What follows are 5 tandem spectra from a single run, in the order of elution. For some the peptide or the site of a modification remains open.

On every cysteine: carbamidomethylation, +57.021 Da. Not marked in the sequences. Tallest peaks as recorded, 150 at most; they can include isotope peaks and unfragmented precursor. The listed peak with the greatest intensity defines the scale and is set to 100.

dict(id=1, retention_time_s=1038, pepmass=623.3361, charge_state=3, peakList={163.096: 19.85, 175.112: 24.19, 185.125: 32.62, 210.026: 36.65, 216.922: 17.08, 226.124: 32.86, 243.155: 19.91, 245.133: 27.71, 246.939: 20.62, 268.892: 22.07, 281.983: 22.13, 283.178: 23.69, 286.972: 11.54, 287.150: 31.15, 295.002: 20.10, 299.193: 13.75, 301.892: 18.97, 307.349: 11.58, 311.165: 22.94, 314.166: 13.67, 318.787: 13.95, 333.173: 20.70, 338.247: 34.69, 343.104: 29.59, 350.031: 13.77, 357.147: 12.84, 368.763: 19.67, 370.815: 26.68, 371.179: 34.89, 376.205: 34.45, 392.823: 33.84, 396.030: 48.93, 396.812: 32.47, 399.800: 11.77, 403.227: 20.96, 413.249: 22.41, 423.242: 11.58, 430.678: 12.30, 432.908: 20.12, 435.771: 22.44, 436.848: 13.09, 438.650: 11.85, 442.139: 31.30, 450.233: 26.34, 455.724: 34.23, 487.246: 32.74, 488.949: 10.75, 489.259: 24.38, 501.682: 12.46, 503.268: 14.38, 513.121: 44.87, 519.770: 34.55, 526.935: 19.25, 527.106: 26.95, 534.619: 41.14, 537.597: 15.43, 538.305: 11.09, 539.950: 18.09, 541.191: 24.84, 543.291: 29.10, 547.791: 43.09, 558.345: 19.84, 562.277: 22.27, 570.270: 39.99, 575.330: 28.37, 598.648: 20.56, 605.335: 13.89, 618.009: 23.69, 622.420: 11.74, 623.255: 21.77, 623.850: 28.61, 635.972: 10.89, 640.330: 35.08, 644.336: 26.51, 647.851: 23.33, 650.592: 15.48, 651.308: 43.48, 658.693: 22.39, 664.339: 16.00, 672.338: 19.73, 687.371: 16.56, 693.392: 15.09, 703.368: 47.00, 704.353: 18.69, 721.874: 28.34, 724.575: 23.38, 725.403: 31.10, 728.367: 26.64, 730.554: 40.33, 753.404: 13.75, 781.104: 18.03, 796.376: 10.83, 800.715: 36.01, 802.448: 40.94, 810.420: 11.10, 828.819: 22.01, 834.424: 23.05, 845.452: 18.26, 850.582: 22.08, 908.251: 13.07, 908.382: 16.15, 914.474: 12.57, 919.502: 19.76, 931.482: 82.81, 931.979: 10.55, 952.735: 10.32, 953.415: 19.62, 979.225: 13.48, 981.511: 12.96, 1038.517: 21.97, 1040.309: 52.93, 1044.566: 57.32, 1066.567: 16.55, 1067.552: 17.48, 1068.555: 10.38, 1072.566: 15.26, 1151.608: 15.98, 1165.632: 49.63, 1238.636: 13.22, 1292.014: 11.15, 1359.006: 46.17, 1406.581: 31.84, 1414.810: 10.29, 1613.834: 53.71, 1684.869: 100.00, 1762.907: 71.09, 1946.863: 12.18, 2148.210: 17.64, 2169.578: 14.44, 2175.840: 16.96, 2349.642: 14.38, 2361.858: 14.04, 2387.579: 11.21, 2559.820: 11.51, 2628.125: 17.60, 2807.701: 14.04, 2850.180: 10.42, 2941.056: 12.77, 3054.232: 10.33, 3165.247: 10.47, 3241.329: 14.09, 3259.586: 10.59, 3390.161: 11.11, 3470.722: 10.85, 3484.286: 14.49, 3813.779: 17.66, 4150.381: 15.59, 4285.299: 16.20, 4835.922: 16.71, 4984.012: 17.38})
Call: ALAGLGFGHIEVGAVTAER
Posterior probability: 90%
Other possibilities: none in contention
Intensity explained: 12%
From protein: Dihydroorotate dehydrogenase (quinone) (pyrD, Q9HMK2)
Residues whose order the peaks leave open: A1-L2, A3-L5, G6-F7, G13-R19
Assignments: 703.368 [y7+]; 802.448 [y8+]; 931.482 [y9+]; 1044.566 [y10+]; 1238.636 [y12+]; 721.874 [y14++]; 185.125 [b2+]; 687.371 [b8+]; 1066.567 [b11+]; 1165.632 [b12+]; 919.502 [b10-H2O+]

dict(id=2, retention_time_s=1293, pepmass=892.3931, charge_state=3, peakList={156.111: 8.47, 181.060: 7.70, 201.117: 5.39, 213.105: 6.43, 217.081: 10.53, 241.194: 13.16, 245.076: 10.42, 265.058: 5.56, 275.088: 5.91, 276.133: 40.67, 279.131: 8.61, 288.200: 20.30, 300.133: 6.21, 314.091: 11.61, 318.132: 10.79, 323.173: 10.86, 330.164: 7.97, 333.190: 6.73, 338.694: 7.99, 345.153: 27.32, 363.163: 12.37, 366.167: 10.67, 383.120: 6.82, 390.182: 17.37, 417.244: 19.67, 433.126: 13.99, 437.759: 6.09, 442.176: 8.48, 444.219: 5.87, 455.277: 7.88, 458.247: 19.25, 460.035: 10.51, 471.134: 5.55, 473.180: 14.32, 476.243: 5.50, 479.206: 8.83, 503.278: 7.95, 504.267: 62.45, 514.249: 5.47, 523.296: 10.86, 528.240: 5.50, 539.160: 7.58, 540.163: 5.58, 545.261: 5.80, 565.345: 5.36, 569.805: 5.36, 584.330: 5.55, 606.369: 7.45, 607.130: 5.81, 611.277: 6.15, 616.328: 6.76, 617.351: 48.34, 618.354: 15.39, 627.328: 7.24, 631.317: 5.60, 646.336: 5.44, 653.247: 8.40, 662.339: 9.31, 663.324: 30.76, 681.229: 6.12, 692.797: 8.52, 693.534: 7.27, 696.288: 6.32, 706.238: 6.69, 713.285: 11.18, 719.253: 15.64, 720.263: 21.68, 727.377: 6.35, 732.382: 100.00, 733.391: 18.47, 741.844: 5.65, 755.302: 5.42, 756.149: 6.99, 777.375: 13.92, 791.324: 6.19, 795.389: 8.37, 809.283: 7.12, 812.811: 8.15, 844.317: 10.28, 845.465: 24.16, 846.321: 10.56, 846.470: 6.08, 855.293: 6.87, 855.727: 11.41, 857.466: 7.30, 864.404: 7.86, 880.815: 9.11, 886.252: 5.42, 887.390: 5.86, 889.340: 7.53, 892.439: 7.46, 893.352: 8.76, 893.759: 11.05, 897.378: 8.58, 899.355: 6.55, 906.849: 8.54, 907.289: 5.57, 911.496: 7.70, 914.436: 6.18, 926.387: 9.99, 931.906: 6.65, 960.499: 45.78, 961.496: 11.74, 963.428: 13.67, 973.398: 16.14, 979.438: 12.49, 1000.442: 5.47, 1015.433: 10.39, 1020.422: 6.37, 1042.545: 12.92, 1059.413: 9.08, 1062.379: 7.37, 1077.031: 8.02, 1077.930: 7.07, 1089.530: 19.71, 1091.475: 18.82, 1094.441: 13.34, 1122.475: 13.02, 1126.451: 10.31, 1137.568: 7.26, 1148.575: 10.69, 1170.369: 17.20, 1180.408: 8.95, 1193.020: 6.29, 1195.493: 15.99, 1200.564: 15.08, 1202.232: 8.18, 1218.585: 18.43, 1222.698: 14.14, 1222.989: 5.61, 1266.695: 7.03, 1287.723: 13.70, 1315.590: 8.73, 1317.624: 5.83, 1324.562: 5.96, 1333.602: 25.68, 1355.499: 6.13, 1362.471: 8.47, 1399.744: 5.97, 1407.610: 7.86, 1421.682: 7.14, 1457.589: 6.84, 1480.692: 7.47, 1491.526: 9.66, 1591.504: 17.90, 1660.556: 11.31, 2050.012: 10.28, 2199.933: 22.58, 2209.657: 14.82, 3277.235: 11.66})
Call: FQSISVDSDDTFDEEDIDISELR
Posterior probability: 99%
Other possibilities: none in contention
Intensity explained: 43%
From protein: Cell surface glycoprotein (csg, P0DME1)
Residues whose order the peaks leave open: F1-Q2, S5-V6, L22-R23
Assignments: 288.200 [y2+]; 417.244 [y3+]; 504.267 [y4+]; 617.351 [y5+]; 732.382 [y6+]; 845.465 [y7+]; 960.499 [y8+]; 1089.530 [y9+]; 545.261 [y9++]; 1218.585 [y10+]; 1333.602 [y11+]; 1480.692 [y12+]; 2199.933 [y19+]; 276.133 [b2+]; 363.163 [b3+]; 476.243 [b4+]; 662.339 [b6+]; 777.375 [b7+]; 864.404 [b8+]; 979.438 [b9+]; 1094.441 [b10+]; 1195.493 [b11+]; 1457.589 [b13+]; 1200.564 [y10-H2O+]; 1315.590 [y11-H2O+]; 897.378 [y15-H2O++]; 1091.475 [y19-H2O++]; 345.153 [b3-H2O+]; 458.247 [b4-H2O+]; 1324.562 [b12-H2O+]; 217.081 [internal DT]; 245.076 [internal DE]; 330.164 [internal ISE]; 618.354 [y5+ M+1]; 733.391 [y6+ M+1]; 846.470 [y7+ M+1]; 961.496 [y8+ M+1]

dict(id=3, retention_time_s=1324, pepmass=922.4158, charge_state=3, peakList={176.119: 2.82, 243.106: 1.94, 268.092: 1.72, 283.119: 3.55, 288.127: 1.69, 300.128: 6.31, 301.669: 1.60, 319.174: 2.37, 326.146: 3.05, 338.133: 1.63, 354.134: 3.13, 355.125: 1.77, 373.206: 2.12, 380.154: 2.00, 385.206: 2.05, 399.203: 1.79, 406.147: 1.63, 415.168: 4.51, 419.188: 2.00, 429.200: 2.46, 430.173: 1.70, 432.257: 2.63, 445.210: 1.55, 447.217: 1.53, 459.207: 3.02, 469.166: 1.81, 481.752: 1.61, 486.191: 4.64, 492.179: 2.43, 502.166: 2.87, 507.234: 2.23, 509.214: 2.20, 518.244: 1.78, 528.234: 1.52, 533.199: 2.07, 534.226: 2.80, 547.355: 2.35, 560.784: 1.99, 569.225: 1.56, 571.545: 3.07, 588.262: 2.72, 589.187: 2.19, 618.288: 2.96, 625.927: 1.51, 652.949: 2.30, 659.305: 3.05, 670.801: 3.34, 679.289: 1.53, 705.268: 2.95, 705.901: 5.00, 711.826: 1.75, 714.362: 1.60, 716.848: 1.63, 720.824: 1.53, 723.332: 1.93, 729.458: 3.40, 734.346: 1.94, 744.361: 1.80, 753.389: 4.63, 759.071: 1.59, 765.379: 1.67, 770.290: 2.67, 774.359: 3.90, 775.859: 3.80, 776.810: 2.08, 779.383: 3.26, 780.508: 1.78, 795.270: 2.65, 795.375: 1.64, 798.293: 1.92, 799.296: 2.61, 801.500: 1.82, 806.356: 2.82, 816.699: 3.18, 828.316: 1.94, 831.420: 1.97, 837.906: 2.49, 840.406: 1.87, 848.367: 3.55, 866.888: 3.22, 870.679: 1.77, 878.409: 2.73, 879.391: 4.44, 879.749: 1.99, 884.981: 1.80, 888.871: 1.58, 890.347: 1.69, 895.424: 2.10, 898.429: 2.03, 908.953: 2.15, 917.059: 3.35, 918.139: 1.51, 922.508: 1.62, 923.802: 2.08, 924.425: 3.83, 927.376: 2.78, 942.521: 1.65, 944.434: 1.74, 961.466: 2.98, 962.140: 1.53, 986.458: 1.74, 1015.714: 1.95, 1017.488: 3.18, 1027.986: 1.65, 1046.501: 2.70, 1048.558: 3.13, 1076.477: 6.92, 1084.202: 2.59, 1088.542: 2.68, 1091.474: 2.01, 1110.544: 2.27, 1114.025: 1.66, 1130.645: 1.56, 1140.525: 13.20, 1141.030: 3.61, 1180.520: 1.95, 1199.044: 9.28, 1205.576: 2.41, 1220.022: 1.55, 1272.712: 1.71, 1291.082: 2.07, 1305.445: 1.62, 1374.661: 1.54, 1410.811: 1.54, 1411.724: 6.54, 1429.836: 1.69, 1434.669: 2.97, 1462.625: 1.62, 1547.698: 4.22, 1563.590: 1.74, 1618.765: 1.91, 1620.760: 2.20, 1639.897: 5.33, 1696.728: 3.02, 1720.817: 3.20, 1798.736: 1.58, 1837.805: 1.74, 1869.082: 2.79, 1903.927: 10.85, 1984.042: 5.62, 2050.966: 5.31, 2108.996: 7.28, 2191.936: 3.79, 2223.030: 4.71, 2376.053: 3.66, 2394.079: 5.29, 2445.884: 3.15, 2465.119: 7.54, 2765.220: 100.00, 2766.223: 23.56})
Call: AGGNADGDGFSVVADEVKDLAEETQDR
Posterior probability: 90%
Other possibilities: none in contention
Intensity explained: 38%
From protein: Sensory rhodopsin I transducer (htr1, P0DMI3)
Residues whose order the peaks leave open: A1-N4, A5-D6, D8-G9, E16-K18, D19-L20, A21-R27
Assignments: 848.367 [y7+]; 1076.477 [y9+]; 716.848 [y12++]; 1547.698 [y13+]; 774.359 [y13++]; 1618.765 [y14+]; 908.953 [y16++]; 1903.927 [y17+]; 2050.966 [y18+]; 2223.030 [y20+]; 1140.525 [y21++]; 300.128 [b4+]; 486.191 [b6+]; 944.434 [y8-NH3+]; 1017.488 [y18-NH3++]; 354.134 [b5-NH3+]; 469.166 [b6-NH3+]; 2765.220 [p+]; 1141.030 [y21++ M+1]; 2766.223 [p+ M+1]

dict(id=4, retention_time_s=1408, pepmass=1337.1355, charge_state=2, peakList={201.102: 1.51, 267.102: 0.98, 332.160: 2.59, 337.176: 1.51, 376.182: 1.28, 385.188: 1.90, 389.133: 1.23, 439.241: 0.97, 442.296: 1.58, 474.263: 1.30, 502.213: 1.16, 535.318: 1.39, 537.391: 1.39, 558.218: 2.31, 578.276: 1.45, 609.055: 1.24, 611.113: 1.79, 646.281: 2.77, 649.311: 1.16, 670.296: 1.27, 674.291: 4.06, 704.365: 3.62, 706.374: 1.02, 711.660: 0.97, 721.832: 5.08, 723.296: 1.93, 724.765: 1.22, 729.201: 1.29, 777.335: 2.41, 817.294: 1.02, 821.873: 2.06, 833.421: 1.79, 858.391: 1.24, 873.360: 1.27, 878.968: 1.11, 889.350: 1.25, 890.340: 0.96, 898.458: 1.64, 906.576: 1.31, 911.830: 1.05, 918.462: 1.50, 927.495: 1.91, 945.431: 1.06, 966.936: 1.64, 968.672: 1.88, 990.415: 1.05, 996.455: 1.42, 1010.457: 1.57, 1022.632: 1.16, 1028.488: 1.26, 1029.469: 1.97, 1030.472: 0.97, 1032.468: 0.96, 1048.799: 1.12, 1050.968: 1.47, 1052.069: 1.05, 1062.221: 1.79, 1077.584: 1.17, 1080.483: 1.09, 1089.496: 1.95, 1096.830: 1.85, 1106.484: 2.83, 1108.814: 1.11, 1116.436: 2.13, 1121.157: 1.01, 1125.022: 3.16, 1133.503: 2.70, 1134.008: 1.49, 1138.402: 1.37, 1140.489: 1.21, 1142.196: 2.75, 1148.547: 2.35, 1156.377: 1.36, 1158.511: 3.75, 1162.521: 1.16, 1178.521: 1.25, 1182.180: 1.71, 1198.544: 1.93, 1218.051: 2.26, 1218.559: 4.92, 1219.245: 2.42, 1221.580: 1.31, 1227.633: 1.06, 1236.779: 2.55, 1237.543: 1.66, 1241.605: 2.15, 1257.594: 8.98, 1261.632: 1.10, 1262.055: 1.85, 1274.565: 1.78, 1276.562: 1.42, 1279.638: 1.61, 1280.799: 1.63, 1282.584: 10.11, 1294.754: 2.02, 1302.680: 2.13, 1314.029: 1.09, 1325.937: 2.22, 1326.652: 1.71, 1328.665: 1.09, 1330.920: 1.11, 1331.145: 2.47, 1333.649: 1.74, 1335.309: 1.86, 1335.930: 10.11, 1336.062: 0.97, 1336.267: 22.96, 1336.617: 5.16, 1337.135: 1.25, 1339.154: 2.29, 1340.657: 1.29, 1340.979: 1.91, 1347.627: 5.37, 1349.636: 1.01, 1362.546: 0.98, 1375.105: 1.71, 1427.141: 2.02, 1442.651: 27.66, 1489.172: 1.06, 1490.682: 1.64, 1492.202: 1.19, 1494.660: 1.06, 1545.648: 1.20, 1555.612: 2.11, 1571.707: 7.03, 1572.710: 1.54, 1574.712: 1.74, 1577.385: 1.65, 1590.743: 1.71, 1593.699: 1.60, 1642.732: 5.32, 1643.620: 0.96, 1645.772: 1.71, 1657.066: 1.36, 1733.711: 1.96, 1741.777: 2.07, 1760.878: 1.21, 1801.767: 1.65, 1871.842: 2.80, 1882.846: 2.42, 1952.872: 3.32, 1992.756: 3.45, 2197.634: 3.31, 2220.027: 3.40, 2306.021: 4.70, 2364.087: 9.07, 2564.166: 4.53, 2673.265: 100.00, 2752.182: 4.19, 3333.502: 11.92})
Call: QAAADIESEIQAVQAETDETVADIR
Posterior probability: 60%
Other possibilities: none in contention
Assignments: 474.263 [y4+]; 918.462 [y8+]; 1148.547 [y10+]; 1347.627 [y12+]; 1645.772 [y15+]; 1028.488 [b10+]; 1326.652 [b13+]; 1010.457 [b10-H2O+]; 1337.135 [p++]; 2673.265 [p+]

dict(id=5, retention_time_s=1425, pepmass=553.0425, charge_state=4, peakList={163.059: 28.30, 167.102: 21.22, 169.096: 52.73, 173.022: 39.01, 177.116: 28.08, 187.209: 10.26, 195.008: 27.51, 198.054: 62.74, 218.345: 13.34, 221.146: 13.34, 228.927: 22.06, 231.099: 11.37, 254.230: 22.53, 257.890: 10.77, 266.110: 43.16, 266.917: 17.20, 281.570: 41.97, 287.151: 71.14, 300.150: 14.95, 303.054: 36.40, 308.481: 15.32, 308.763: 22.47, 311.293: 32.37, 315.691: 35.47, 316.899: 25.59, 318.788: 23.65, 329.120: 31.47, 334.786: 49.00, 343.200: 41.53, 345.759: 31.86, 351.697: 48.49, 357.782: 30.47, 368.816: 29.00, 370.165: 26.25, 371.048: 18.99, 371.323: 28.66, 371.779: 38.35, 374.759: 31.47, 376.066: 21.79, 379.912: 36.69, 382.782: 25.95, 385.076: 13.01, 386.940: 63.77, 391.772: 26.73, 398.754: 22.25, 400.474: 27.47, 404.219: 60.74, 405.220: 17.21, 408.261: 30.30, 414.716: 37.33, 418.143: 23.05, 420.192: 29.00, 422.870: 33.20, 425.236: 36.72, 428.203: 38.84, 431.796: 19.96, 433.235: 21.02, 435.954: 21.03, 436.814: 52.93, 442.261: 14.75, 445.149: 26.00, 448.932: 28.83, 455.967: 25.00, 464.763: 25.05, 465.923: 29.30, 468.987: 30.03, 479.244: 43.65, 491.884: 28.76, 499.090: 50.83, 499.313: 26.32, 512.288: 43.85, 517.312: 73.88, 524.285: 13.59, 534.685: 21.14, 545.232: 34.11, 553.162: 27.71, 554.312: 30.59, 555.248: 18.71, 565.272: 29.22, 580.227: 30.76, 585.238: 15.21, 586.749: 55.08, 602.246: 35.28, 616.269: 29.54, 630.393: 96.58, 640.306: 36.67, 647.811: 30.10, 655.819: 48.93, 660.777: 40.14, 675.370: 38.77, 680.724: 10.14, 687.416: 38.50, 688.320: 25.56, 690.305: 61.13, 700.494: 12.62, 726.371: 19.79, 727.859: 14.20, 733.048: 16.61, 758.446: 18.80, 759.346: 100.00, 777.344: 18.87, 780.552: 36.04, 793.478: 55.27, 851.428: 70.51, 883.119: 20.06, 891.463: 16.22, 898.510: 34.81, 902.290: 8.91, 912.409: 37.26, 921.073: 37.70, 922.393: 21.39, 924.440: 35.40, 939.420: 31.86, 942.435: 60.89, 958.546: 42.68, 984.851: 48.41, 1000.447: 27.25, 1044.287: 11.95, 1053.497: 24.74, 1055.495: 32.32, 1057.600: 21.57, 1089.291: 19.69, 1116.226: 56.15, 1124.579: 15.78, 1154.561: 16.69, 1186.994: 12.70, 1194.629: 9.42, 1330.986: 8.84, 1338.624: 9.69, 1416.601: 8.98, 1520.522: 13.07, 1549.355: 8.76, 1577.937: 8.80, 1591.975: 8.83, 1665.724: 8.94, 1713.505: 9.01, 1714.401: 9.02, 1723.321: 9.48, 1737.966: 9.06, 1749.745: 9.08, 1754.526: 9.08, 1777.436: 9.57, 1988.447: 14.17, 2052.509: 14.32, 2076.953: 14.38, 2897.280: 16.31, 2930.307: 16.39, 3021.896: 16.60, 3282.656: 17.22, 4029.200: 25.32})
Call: FREEAGSYLVGELAGLLTQR
Posterior probability: 90%
Other possibilities: none in contention
Intensity explained: 15%
From protein: ABC-type transport system periplasmicsubstrate-binding protein (Probable substrate sugar) (tsgA, Q9HR20)
Residues whose order the peaks leave open: F1-S7, Y8-L9, G11-E12, T18-R20
Assignments: 404.219 [y3+]; 517.312 [y4+]; 630.393 [y5+]; 687.416 [y6+]; 758.446 [y7+]; 1057.600 [y10+]; 777.344 [b7+]; 1053.497 [b9+]; 1338.624 [b12+]; 726.371 [b13++]; 287.151 [b2-NH3+]; 545.232 [b4-NH3+]; 616.269 [b5-NH3+]; 759.346 [b7-H2O+]; 922.393 [b8-H2O+]; 405.220 [y3+ M+1]

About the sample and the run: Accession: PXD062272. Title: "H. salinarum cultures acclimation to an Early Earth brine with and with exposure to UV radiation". Sample: Halobacterium salinarum NRC-1. Experimental condition: strain: NRC-1; material: cell envelope extract; extract: cell envelope proteins, tryptic digest. Protein cleavage by trypsin. The spectra were recorded on maXis.